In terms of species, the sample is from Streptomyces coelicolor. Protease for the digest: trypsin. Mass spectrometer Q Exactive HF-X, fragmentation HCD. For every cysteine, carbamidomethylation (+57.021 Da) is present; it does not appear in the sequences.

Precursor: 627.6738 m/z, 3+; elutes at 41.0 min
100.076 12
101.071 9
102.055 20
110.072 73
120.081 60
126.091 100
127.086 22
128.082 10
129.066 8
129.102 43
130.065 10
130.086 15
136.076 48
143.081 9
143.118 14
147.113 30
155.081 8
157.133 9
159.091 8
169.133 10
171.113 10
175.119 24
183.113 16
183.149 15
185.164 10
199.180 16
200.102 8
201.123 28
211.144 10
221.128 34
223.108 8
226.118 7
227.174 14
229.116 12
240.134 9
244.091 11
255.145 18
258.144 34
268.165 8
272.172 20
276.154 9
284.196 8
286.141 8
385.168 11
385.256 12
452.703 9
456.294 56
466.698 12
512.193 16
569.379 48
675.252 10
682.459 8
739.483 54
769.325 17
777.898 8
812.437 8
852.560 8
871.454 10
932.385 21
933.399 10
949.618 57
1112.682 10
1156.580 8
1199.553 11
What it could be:
#1 SK(ac)DQMHYPLGLLALPR | 99%
PTMs: acetylation on K2 | Calculated monoisotopic mass: 1879.9978 Da | Precursor error: +0.9 ppm | Matched intensity: 63% | Backbone bonds with an ion: 11 of 15 | Protein: CDA peptide synthetase III (cdaPS3, Q8CJX2) | Taxon: Streptomyces coelicolor | Precursor neutral mass: 1880.000 Da | Order not shown by the fragments: S1-K2, D3-H6
Peak assignments: 101.071 imm. Q, 110.072 imm. H, 126.091 imm. K(ac)-NH3, 136.076 imm. Y, 143.118 imm. K(ac), 171.113 internal LG, 175.119 y1, 183.149 internal PL-CO, 199.180 internal LL-CO, 211.144 internal PL, 227.174 internal LL, 240.134 b2-H2O, 244.091 internal DQ, 255.145 y2-NH3, 258.144 b2, 268.165 internal PLG, 272.172 y2, 284.196 internal LGL, 286.141 internal K(ac)D, 385.168 b6^2+, 385.256 y3, 456.294 y4, 466.698 b7^2+, 512.193 internal DQMH, 569.379 y5, 682.459 y6, 739.483 y7, 769.325 b6, 812.437 y14^2+, 852.560 y8, 932.385 b7, 949.618 y9, 1112.682 y10, 1199.553 b10